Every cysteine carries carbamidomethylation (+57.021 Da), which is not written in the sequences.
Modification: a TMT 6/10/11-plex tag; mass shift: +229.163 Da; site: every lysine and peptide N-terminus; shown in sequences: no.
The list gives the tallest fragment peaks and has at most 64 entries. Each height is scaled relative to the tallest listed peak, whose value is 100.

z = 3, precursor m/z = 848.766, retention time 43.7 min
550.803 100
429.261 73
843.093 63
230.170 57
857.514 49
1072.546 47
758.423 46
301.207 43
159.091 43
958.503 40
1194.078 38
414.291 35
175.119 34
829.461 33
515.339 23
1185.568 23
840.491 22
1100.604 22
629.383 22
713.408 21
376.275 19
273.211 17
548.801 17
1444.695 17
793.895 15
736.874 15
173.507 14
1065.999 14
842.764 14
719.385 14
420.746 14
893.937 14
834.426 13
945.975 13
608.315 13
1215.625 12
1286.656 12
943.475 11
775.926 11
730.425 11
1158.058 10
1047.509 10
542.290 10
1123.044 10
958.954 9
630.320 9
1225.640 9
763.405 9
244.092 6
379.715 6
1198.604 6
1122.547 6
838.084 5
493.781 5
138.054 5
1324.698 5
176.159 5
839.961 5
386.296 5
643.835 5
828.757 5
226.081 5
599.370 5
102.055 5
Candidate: ALTNEAENWADNEPNNKR - almost certain, 99%
Modifications: only the fixed ones
Theoretical neutral mass: 2543.2770 Da
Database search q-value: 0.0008
Taxon: Homo sapiens
Interpreted peaks:
175.119,y1
857.514,y5
429.261,y5++
493.781,y6++
1100.604,y7
550.803,y7++
1215.625,y8
608.315,y8++
1286.656,y9
643.835,y9++
736.874,y10++
793.895,y11++
893.937,y13++
1065.999,y16++
1122.547,y17++
301.207,b1
414.291,b2
515.339,b3
629.383,b4
758.423,b5
829.461,b6
958.503,b7
1072.546,b8
1444.695,b11
840.491,y5-NH3
420.746,y5-NH3++
542.290,y7-NH3++
1198.604,y8-NH3
273.211,a1
386.296,a2
730.425,a5
842.764,precursor-H2O+++
843.093,precursor-NH3+++
226.081,internal-NE-H2O
244.092,internal-NE
102.055,Imm-E
159.091,Imm-W
230.170,intact tag
1123.044,y17++ isotope

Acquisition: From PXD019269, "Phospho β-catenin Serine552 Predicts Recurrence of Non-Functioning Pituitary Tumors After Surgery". Origin (species): Homo sapiens. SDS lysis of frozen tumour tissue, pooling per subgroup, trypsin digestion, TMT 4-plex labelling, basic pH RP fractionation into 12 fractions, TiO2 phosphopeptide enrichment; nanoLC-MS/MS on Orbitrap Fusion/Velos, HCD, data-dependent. Sample conditions: material: pituitary tumour tissue; clinical group: non-functioning pituitary tumour; extract: TiO2 phosphopeptide enrichment; tmt channels: non-invasive/non-recurrent (126), invasive (127, 129), recurrent (130); fraction: bRPLC fraction 2. Protease used: trypsin. Fragmentation was done with HCD.